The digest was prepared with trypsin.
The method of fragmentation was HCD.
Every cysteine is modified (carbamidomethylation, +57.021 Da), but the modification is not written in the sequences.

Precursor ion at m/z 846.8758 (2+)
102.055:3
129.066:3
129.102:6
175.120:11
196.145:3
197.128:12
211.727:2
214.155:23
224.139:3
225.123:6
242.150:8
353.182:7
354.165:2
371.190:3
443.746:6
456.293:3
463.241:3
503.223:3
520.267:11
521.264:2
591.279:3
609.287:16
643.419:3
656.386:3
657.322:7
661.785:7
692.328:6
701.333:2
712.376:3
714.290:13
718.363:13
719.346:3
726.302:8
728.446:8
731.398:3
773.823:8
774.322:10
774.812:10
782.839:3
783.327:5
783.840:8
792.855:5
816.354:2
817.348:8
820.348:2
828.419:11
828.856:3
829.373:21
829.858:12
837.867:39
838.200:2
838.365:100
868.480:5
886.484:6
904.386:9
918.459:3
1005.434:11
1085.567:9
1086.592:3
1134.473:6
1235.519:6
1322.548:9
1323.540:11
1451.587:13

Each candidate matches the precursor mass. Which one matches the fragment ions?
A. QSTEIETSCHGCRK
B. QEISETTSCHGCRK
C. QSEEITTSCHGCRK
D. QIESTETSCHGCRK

The answer is D, QIESTETSCHGCRK. Matched b and y ion counts: 10 for A, 13 for B, 9 for C and 17 for D.

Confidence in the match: almost certain
Peaks accounted for:
  838.365 p-NH3 2+
  837.867 p-H2O 2+
  214.155 a2
  1451.587 y12
  1005.434 y8
  520.267 y4
  1323.540 y11 iso1
  774.322 y13-NH3 2+
  1322.548 y11
  904.386 y7
  817.348 y6
  726.302 y12 2+
  242.150 b2
  773.823 b13 2+
  661.785 y11 2+
  657.322 y5
  353.182 b3-H2O
  225.123 b2-NH3
  129.102 y1-H2O
  1134.473 y9
  1235.519 y10
  371.190 b3
  102.055 imm. E
  224.139 b2-H2O
  503.223 y8 2+
  463.241 y3
  782.839 y13 2+
  354.165 b3-NH3